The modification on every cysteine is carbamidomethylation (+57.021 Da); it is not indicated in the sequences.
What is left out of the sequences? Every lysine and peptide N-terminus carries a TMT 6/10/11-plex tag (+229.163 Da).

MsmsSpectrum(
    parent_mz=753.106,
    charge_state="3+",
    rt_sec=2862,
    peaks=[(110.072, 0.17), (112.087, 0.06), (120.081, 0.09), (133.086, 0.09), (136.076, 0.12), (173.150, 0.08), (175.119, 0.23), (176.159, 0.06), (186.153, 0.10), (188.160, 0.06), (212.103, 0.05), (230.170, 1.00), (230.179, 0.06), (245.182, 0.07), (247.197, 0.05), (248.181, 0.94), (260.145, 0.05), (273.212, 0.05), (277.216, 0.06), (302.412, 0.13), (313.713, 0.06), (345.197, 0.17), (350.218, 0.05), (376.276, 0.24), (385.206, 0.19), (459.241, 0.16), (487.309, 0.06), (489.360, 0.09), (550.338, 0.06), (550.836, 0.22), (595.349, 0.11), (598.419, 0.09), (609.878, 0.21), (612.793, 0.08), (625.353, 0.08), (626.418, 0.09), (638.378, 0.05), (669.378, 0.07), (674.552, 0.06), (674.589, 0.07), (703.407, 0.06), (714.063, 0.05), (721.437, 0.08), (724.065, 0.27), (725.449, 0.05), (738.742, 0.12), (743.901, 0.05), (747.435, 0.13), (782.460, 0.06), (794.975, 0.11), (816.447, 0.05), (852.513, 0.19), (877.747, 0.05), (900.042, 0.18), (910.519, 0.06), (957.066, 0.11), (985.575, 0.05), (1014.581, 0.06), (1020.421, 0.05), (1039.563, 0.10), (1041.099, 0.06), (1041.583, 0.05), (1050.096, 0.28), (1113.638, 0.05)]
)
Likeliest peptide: DNPLLQEPLRPEHIK (confidence 99%)
Modified residues: only the fixed ones; Matched intensity: 43%; Organism: Synechococcus elongatus
Assigned peaks: 110.072 is immonium H, 112.087 is immonium R-NH3, 230.170 is cleaved tag, 245.182 is y2++, 313.713 is y3++, 345.197 is b1+, 376.276 is y1+, 459.241 is b2+, 489.360 is y2+, 609.878 is y8++, 626.418 is y3+, 638.378 is y14+++, 669.378 is b4+, 703.407 is b10++, 747.435 is prec-NH3+++, 782.460 is b5+, 794.975 is y11++, 816.447 is b12++, 852.513 is y5+, 900.042 is y13++, 910.519 is b6+, 957.066 is y14++, 1039.563 is b7+

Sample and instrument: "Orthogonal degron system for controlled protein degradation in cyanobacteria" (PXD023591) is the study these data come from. The biological source of the sample is Synechococcus elongatus PCC 7942 = FACHB-805. Conditions of this sample: strain: PCC 7942; method: TMT labelling, nanoLC-MS/MS Q Exactive HF-X, HCD DDA; mixed conditions: uninduced, 2 h induced, 4 h induced degron system (3 replicates each). The sample was digested using trypsin.